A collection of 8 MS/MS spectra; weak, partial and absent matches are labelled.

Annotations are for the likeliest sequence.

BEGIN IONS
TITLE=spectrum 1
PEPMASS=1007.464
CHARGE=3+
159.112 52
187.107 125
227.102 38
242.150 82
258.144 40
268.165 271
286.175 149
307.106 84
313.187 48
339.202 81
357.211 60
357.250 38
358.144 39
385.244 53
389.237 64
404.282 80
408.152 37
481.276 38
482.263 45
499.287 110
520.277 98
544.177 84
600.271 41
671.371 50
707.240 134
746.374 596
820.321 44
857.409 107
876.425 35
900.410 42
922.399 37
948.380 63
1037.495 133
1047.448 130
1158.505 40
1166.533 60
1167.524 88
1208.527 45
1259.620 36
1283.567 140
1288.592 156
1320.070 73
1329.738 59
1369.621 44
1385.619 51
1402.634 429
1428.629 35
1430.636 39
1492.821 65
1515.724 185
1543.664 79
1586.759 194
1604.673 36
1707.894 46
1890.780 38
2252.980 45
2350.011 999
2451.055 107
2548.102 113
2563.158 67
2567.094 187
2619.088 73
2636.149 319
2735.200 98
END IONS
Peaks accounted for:
389.237,y(3)
520.277,y(4)
746.374,y(6)
1037.495,y(8)
1166.533,y(9)
1428.629,y(11)
1543.664,y(12)
2252.980,y(19)
2350.011,y(20)
2451.055,y(21)
2636.149,y(23)
2735.200,y(24)
187.107,b(2)
286.175,b(3)
385.244,b(4)
671.371,b(7)
1259.620,b(13)
258.144,y(2)-H2O
857.409,y(7)-NH3
948.380,y(15)-NH3 2+
2548.102,y(22)-NH3
2619.088,y(23)-NH3
268.165,b(3)-H2O
159.112,a(2)
357.250,a(4)
227.102,internal PE
357.211,internal SVVA
358.144,internal PEM
600.271,internal PEMLE
First choice: VSVVANTPSGPVEAFDFDEYQPEMLEK + a sodium ion in place of a proton (+21.982 Da) (site open)
Probability correct: 85%
Not ruled out: VSVVNATPSGPVEAFDFDEYQPEMLEK and a sodium ion in place of a proton (+21.982 Da), position not fixed by the fragments 5%
These differ by one swap of neighbours.
Protein match: Collagen alpha-3(VI) chain (COL6A3, P12111); Protein's organism: Homo sapiens

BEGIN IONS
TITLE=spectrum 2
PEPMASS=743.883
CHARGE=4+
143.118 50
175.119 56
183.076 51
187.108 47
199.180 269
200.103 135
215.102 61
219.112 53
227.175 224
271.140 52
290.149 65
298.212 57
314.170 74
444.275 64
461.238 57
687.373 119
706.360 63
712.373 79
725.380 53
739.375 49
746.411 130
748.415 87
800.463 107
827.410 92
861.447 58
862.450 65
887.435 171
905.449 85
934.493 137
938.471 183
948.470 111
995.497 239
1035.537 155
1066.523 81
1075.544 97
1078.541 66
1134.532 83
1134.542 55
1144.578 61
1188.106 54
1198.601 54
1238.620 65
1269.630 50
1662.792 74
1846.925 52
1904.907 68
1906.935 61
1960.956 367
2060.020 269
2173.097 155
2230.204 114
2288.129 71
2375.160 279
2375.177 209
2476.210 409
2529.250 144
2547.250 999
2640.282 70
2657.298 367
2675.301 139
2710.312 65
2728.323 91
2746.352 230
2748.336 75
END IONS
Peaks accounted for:
746.411,y(6)
861.447,y(7)
948.470,y(8)
1134.542,y(10)
1662.792,y(15)
1846.925,y(17)
1960.956,y(18)
2060.020,y(19)
2173.097,y(20)
2288.129,y(21)
1144.578,y(21) 2+
2375.177,y(22)
1188.106,y(22) 2+
2476.210,y(23)
1238.620,y(23) 2+
2547.250,y(24)
2675.301,y(25)
2746.352,y(26)
227.175,b(2)
298.212,b(3)
1078.541,y(20)-NH3 2+
2529.250,y(24)-H2O
2657.298,y(25)-H2O
2728.323,y(26)-H2O
199.180,a(2)
739.375,p-H2O 4+
200.103,internal AQ
271.140,internal AQA
First choice: ILAQATSDLVNAIK(me)ADAEGESDLENSRK
Probability correct: 60%
Not ruled out: ILAQATSDLVNAIKADAE(me)GESDLENSRK 15%; ILAQATSDLVNAIKAD(me)AEGESDLENSRK 10%
The fragments leave the site open.
Protein match: Talin-1 (TLN1, Q9Y490); Protein's organism: Homo sapiens

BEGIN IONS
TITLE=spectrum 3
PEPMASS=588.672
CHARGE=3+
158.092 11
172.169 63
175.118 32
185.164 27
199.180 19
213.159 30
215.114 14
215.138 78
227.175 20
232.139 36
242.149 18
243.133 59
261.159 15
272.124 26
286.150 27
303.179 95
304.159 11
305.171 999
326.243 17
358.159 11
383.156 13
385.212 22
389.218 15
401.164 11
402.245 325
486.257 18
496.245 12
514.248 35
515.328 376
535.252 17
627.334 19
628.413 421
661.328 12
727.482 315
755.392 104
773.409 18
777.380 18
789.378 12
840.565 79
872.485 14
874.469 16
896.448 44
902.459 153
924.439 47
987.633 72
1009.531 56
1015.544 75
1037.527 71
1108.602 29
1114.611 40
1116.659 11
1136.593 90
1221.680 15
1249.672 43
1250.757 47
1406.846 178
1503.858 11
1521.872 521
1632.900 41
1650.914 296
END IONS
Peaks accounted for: -
First choice: not identified

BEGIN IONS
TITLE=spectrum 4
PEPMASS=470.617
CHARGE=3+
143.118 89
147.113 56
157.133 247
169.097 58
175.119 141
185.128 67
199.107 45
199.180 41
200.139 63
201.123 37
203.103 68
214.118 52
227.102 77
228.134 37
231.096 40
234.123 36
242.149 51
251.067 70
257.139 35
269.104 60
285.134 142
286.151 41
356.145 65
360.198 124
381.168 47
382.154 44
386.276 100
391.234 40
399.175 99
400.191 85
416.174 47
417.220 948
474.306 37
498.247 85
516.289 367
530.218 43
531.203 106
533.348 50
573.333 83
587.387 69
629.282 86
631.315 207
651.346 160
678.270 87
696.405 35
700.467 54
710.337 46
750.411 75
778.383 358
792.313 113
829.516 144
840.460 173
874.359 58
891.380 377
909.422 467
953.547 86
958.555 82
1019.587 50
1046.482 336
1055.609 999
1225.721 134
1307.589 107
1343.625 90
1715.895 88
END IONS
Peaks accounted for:
474.306,y(4)
587.387,y(5)
700.467,y(6)
829.516,y(7)
958.555,y(8)
1055.609,y(9)
1225.721,y(11)
185.128,b(2)
242.149,b(3)
143.118,y(1)-H2O
200.139,y(2)-H2O
201.123,y(2)-NH3
157.133,a(2)
356.145,internal PEE
First choice: AIGLPEELIQKGK(me)
Probability correct: 45%
Not ruled out: AIGLPEELIQK(me)GK 30%
The fragments leave the site open.

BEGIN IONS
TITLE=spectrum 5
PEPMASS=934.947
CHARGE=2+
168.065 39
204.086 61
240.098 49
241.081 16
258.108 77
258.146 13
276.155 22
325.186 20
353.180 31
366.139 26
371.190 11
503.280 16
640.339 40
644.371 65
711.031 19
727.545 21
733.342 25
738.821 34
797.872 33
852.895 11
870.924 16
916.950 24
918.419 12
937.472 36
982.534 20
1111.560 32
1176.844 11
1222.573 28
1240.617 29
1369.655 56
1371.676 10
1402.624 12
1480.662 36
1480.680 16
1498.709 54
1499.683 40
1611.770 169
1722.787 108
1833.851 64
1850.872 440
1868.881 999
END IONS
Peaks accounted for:
276.155,y(2)
503.280,y(4)
640.339,y(5)
982.534,y(8)
1111.560,y(9)
1240.617,y(10)
1369.655,y(11)
1498.709,y(12)
1611.770,y(13)
258.108,b(2)
371.190,b(3)
1480.662,b(12)
1722.787,b(14)
258.146,y(2)-H2O
1480.680,y(12)-H2O
797.872,y(13)-NH3 2+
240.098,b(2)-H2O
241.081,b(2)-NH3
353.180,b(3)-H2O
852.895,b(14)-H2O 2+
1868.881,p
First choice: EQLEEEEEAK(me)HNLEK
Probability correct: 75%
Not ruled out: EQLEEEEE(me)AKHNLEK 15%
The fragments leave the site open.
Protein match: Myosin-9 (MYH9, P35579); Protein's organism: Homo sapiens

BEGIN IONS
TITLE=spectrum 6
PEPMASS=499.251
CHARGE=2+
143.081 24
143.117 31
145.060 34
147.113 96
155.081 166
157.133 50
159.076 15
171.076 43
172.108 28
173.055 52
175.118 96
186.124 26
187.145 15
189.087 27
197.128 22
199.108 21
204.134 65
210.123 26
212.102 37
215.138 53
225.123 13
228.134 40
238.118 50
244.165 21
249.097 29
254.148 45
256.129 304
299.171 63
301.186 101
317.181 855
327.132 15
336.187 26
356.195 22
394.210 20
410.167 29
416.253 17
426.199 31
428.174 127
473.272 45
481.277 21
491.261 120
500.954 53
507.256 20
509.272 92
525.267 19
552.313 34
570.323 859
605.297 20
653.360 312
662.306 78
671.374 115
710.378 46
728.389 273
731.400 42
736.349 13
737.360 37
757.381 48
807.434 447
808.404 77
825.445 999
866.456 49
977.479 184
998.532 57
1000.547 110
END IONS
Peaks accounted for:
147.113,y(1)
204.134,y(2)
317.181,y(3)
416.253,y(4)
473.272,y(5)
570.323,y(6)
671.374,y(7)
336.187,y(7) 2+
728.389,y(8)
825.445,y(9)
173.055,b(2)
327.132,b(4)
428.174,b(5)
186.124,y(2)-H2O
299.171,y(3)-H2O
653.360,y(7)-H2O
710.378,y(8)-H2O
807.434,y(9)-H2O
808.404,y(9)-NH3
410.167,b(5)-H2O
145.060,a(2)
143.081,internal P(ox)G-CO
155.081,internal PG
159.076,internal GT
171.076,internal P(ox)G
199.108,internal TP
238.118,internal PGT-H2O
254.148,internal PGV
256.129,internal PGT
509.272,internal PGTPGV
First choice: GDPGTPGVP(ox)GK
Probability correct: 75%

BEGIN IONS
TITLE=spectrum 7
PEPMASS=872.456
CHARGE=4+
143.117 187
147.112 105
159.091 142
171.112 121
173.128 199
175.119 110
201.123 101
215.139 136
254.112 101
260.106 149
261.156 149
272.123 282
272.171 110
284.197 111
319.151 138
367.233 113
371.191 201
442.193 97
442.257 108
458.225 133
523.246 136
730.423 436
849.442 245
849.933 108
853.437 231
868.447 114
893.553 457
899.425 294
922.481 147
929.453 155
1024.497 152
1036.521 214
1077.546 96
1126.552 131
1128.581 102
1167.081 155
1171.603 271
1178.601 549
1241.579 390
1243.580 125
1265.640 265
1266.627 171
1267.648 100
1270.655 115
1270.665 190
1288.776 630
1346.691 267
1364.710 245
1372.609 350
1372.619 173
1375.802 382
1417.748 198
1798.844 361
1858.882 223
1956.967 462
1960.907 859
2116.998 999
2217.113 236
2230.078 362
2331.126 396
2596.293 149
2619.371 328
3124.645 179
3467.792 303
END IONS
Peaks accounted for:
147.112,y(1)
1178.601,y(10)
1265.640,y(11)
1364.710,y(12)
849.442,y(15) 2+
929.453,y(16) 2+
1956.967,y(17)
2217.113,y(19)
1266.627,y(22) 2+
730.423,b(6)
1171.603,b(10)
1270.665,b(11)
1417.748,b(12)
201.123,y(3)-NH3 2+
1346.691,y(12)-H2O
175.119,b(3)-H2O 2+
254.112,internal SPS-H2O
272.123,internal SPS
371.191,internal VSPS
442.193,internal PQTD
First choice: LRPLSYPQTDVFLVC(cam)FSVVSPSSFENVK(me)EK
Probability correct: 25%
Not ruled out: LRPLSYPQTDVFLVC(cam)FSVVSPSSFE(me)NVKEK 5%; LRPLSYPQTDVFLVC(cam)FSVVSPSSFENVKE(me)K 5%
The fragments leave the site open.

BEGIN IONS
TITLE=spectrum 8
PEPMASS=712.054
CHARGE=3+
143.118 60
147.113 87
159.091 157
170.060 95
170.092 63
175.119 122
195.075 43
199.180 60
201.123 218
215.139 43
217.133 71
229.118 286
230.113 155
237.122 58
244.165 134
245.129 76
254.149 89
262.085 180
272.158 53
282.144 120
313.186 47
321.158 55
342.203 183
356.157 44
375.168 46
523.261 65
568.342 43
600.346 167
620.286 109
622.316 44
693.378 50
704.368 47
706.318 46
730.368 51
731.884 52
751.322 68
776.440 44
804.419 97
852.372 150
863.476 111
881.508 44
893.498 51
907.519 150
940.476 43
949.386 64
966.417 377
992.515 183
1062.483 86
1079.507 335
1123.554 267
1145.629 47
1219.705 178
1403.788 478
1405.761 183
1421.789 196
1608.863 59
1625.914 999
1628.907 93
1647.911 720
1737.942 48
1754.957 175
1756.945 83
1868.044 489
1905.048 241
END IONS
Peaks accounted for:
147.113,y(1)
244.165,y(2)
568.342,y(5)
907.519,y(8)
1219.705,y(11)
1403.788,y(13)
1647.911,y(15)
1905.048,y(18)
230.113,b(2)
356.157,b(4)-H2O
1405.761,b(14)-H2O
282.144,internal PSP
313.186,internal PSK
First choice: TQGSLPFPSPSKPVE(me)PLNPK
Probability correct: 25%
Not ruled out: TQGSLPFPSPSK(me)PVEPLNPK 15%
The fragments leave the site open.

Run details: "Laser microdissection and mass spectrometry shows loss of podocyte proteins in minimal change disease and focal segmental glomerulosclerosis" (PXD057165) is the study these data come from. Sample source (organism): Homo sapiens. Sample conditions: material: kidney glomeruli (laser-microdissected, FFPE biopsy); clinical group: membranous nephropathy. Proteins were digested with trypsin. Measured on Q Exactive.